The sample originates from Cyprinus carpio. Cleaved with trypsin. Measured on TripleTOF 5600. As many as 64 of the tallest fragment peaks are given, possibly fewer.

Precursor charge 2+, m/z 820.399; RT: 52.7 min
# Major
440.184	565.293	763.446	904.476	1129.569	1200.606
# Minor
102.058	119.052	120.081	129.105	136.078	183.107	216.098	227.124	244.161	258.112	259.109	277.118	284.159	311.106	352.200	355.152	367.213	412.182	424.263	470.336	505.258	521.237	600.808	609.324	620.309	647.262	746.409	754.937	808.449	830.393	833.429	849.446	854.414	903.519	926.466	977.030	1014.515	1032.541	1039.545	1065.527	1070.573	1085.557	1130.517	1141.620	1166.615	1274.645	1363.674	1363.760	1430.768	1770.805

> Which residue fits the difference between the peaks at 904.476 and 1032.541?
Between the peaks lies a gap of 128.065, matching glutamine (Q), for which the residue mass is 128.059.

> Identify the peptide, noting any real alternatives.
(ac)-SFYAPQASHVSFTR - almost certain, 99%

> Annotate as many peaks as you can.
imm(F): 120.08
imm(Y): 136.08
b(2)-18: 259.11
b(2): 277.12
a(3): 412.18
b(3): 440.18
y(10)^2: 565.29
y(11)^2: 600.81
y(5): 609.32
y(7): 833.43
y(8): 904.48
y(9)-18: 1014.52
y(9): 1032.54
y(10): 1129.57
b(10): 1130.52
y(11): 1200.61
y(12): 1363.67

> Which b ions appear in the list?
b2, b3 and b10.

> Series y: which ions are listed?
y5, y7, y8, y9, y10, y11 and y12.

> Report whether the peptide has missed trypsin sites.
None.